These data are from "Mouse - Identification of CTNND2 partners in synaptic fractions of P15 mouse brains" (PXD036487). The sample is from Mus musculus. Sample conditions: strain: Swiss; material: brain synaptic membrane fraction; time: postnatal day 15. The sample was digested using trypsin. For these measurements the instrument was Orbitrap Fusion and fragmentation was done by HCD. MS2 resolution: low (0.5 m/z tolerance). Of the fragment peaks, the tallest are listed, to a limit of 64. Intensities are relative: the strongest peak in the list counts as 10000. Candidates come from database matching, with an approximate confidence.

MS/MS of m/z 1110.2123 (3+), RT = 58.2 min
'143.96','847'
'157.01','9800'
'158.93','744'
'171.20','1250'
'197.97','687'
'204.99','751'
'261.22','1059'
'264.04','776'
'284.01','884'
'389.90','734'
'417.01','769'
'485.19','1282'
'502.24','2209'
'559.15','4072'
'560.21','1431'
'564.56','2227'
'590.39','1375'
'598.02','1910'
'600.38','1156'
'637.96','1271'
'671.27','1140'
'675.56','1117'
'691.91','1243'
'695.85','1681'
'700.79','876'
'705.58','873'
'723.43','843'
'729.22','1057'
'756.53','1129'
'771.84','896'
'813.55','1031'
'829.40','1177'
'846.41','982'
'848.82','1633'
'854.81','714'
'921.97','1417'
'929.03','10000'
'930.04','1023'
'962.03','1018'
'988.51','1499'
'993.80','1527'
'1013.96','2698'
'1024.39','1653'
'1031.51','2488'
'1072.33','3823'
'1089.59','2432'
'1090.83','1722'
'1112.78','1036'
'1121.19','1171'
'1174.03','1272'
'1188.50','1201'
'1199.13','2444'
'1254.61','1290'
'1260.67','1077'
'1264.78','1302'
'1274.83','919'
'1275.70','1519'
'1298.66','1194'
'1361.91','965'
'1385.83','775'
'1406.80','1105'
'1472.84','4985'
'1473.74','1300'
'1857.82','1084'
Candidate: GRVTAAEATAETGSGLPGAGSDLAVTGSDAVGPGSGGK [0.90]
PTMs: none; Chemical formula: C136H226N42O55; Calculated mass: 3327.6179 Da; Error: -0.8 ppm; Matched intensity: 44%; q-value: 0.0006; Organism: Mus musculus
Ion assignments:
157.01,b3^2
261.22,y3
485.19,b5 or y6-NH3
502.24,y6
559.15,y7
560.21,y7 13C
729.22,y9
756.53,b8
929.03,y22^2
988.51,y12
1013.96,y24^2
1089.59,y13
1188.50,y14
1385.83,b31^2
1472.84,b16
1473.74,b16 13C